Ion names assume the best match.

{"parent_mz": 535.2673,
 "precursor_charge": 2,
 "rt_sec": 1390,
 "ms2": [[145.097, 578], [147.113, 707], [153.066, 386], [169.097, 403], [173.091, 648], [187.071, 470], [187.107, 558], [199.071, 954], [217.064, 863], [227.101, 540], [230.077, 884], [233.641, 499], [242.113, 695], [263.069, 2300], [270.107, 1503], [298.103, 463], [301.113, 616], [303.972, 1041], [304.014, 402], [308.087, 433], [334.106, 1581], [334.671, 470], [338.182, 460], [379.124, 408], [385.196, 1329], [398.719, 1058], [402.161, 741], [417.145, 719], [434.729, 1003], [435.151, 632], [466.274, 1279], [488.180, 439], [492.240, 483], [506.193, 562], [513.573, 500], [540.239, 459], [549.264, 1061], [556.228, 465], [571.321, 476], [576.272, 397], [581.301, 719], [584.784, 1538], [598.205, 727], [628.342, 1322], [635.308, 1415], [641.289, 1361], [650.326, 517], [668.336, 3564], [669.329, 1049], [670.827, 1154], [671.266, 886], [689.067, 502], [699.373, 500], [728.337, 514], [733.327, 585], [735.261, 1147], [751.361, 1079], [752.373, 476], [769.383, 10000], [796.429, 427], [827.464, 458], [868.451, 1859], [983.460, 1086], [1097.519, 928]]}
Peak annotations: 187.071 is b2 | 398.719 is y8++ | 571.321 is y5 | 628.342 is y6 | 699.373 is y7 | 796.429 is y8
Proposed peptide: ADSPAGPEVAR
Match probability: 90%
Formula: C44H72N14O17
Calculated monoisotopic mass: 1068.5200 Da
Precursor mass error: +0.1 ppm
Cleavages seen: 5 of 10
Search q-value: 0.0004
Protein: Centrosomal protein 170B (CEP170B, G3X6H0)
Protein's organism: Bos taurus
Measured neutral mass: 1068.520 Da
Order not fixed by the main ion series: A1-D2, P7-R11
Looks chimeric with: M[Oxidation]DATANDVTSDRYK/3 at m/z 534.91, with 147.113 is y1 | 263.069 is b2 | 334.106 is b3 | 435.151 is b4 | 466.274 is y3 | 506.193 is b5 | 581.301 is y4 | 668.336 is y5 | 735.261 is b7 | 769.383 is y6 | 868.451 is y7 | 1097.519 is y9

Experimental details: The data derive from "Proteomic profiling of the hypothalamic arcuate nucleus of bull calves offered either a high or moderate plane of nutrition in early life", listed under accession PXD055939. The material is from Bos taurus. Sample details: material: hypothalamic arcuate nucleus. Protease used: trypsin. Instrument: Q Exactive HF, HCD.